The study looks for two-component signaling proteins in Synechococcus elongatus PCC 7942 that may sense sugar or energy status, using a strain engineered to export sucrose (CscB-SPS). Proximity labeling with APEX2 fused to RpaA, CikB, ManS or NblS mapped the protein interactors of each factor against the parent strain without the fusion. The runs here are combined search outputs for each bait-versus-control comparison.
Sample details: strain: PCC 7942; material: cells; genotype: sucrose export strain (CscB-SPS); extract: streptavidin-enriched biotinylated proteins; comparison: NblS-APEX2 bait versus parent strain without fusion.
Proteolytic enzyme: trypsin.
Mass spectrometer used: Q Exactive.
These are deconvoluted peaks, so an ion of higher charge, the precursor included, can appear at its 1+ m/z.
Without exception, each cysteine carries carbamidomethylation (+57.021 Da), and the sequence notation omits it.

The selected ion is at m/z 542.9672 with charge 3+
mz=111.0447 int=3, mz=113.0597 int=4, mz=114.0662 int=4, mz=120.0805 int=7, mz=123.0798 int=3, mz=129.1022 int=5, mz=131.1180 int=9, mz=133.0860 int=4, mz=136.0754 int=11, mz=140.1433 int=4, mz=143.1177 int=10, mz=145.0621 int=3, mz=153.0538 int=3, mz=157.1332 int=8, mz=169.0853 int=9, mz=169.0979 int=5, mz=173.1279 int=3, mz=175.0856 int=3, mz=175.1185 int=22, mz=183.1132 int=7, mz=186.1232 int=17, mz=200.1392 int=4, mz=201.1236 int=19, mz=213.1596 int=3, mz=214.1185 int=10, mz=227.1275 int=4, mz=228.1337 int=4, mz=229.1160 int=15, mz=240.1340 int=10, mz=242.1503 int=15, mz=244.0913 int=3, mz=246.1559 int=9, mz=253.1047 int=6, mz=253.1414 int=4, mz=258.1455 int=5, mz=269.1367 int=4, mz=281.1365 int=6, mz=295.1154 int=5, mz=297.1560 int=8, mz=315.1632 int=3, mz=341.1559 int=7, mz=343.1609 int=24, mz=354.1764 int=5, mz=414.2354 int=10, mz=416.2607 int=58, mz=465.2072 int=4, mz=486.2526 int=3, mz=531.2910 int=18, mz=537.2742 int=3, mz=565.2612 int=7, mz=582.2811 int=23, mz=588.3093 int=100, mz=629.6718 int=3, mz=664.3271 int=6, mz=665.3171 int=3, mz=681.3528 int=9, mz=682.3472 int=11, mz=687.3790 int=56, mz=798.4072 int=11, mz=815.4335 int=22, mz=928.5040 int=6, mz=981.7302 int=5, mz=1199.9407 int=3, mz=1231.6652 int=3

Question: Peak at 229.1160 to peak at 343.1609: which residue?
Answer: The difference is 114.0449, which corresponds to asparagine (N), residue mass 114.0429.

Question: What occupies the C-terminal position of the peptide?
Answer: Residue: arginine (R).

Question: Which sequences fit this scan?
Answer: VENVGTVLQVGDGIAR [99%]

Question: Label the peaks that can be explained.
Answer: y1 175.1185 | internal NV-CO 186.1232 | internal QV-CO 200.1392 | a2 201.1236 | internal VL 213.1596 | internal NV 214.1185 | internal QV 228.1337 | b2 229.1160 | internal VGT-H2O 240.1340 | internal LQ 242.1503 | internal EN 244.0913 | y2 246.1559 | internal VGT 258.1455 | a3 315.1632 | b3 343.1609 | y4 416.2607 | y5 531.2910 | b6-H2O 582.2811 | y6 588.3093 | b7-H2O 681.3528 | b7-NH3 682.3472 | y7 687.3790 | y8-NH3 798.4072 | y8 815.4335

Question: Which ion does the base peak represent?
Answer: mz=588.3093; ion=y6; description=the last 6 residues (GDGIAR), charge 1+